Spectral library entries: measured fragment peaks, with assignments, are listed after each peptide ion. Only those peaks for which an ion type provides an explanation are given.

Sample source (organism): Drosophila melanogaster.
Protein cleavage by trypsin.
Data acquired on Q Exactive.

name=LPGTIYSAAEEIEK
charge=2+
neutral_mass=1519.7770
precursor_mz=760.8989
#Mass, height, annotation
1039.493, 100, y(9)
136.076, 81, imm Y
129.102, 80, y(1)-H2O
147.113, 61, y(1)
876.437, 51, y(8)
704.355, 51, y(13)^2
369.214, 37, b(4)
1310.637, 37, y(12)
130.087, 34, y(1)-NH3
183.149, 33, a(2)
1152.573, 32, y(10)
256.129, 30, PGT internal
695.353, 30, y(13)-H2O^2
211.145, 28, b(2)
351.203, 27, b(4)-H2O
718.359, 25, y(6)
341.219, 24, a(4)
789.384, 15, y(7)
238.119, 13, PGT-H2O internal
752.389, 12, parent-NH3^2
751.891, 11, parent-H2O^2
1132.539, 11, b(11)
276.157, 9, y(2)
258.146, 9, y(2)-H2O
647.317, 8, y(5)
Estimated confidence: 0.99

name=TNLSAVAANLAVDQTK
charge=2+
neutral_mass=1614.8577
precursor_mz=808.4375
#Mass, height, annotation
216.098, 100, b(2)
1030.555, 96, y(10)
1129.629, 69, y(11)
959.520, 52, y(9)
491.247, 46, y(4)
1287.711, 45, y(13)
129.102, 40, y(1)-H2O
661.355, 35, y(6)
329.182, 35, b(3)
1200.667, 31, y(12)
888.481, 31, y(8)
201.123, 23, LS internal
469.237, 12, b(5)-H2O
147.113, 11, y(1)
459.257, 10, a(5)
569.295, 10, b(6)-NH3
590.313, 10, y(5)
228.134, 10, NL internal
487.250, 9, b(5)
311.172, 8, b(3)-H2O
376.217, 8, y(3)
173.129, 8, LS-CO internal
774.437, 8, y(7)
Estimated confidence: 0.99

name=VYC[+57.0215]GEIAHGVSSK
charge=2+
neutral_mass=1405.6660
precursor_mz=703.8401
#Mass, height, annotation
235.144, 100, a(2)
1144.541, 88, y(11)
572.774, 83, y(11)^2
984.510, 80, y(10)
136.076, 79, imm Y
654.306, 55, y(12)^2
685.363, 55, y(7)
133.043, 40, imm C(cam)
614.325, 40, y(6)
477.266, 36, y(5)
798.443, 34, y(8)
263.138, 27, b(2)
347.100, 26, C[+57.0215]GE internal
321.177, 25, y(3)
129.102, 21, y(1)-H2O
927.489, 17, y(9)
147.113, 16, y(1)
423.170, 13, b(3)
324.101, 12, YC[+57.0215] internal
234.145, 11, y(2)
1127.512, 11, y(11)-NH3
564.266, 10, y(11)-NH3^2
563.772, 9, y(11)-H2O^2
609.237, 8, b(5)
1086.495, 8, b(10)
420.244, 8, y(4)
130.086, 8, y(1)-NH3
1126.525, 5, y(11)-H2O
492.759, 5, y(10)^2
510.168, 5, YC[+57.0215]GE internal
596.318, 5, y(6)-H2O
460.187, 4, C[+57.0215]GEI internal
694.833, 4, parent-H2O^2
294.154, 3, HGV internal
381.124, 3, YC[+57.0215]G internal
218.061, 3, C[+57.0215]G internal
930.408, 3, b(8)
645.297, 3, y(12)-H2O^2
Estimated confidence: 0.99

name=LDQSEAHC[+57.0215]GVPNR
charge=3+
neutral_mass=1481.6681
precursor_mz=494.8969
#Mass, height, annotation
386.214, 100, y(3)
702.335, 89, y(6)
619.274, 73, y(11)-NH3^2
685.299, 61, y(12)^2
542.305, 56, y(5)
110.071, 50, imm H
201.123, 46, a(2)
563.755, 42, y(10)^2
839.391, 37, y(7)
229.117, 35, b(2)
420.202, 34, y(7)^2
618.782, 31, y(11)-H2O^2
175.119, 31, y(1)
910.430, 25, y(8)
627.788, 21, y(11)^2
1039.468, 18, y(9)
244.092, 18, DQ internal
1126.507, 18, y(10)
455.717, 16, y(8)^2
369.187, 15, y(3)-NH3
485.286, 12, y(4)
645.785, 11, b(12)-H2O^2
471.199, 11, b(8)^2
676.788, 10, y(12)-NH3^2
216.099, 9, QS internal
676.296, 6, y(12)-H2O^2
209.103, 5, AH internal
217.081, 5, SE internal
298.098, 5, HC[+57.0215] internal
Estimated confidence: 0.99